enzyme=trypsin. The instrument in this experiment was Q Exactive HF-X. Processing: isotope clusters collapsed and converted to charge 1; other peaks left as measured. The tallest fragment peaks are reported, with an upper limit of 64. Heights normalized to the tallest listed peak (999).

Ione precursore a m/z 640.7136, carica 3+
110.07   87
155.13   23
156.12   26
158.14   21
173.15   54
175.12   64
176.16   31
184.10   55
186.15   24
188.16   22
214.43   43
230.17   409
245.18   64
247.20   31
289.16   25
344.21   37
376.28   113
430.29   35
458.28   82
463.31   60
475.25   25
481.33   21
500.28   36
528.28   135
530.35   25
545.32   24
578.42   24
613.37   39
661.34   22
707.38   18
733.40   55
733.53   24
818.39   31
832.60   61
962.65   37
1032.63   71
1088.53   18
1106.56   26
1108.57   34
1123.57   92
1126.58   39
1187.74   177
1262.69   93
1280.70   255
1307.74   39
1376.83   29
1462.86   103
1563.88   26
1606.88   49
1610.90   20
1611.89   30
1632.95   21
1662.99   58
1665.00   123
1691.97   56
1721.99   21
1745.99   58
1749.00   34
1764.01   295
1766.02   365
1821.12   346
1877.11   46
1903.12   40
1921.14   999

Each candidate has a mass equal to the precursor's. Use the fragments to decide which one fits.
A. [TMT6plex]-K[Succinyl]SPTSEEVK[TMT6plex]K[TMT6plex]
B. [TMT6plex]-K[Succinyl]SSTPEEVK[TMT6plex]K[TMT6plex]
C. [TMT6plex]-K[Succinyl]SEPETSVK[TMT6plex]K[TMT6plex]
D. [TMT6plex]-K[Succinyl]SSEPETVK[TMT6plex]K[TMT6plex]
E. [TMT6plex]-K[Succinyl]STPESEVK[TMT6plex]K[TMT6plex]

Choose B, [TMT6plex]-K[Succinyl]SSTPEEVK[TMT6plex]K[TMT6plex].

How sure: 90%
Assigned peaks: y1+ (376.28), y2+ (733.53), y3+ (832.60), y4++ (481.33), y6+ (1187.74), y9+ (1462.86), b1+ (458.28), b2+ (545.32), b4+ (733.40), b7+ (1088.53), a1+ (430.29), whole tag (230.17)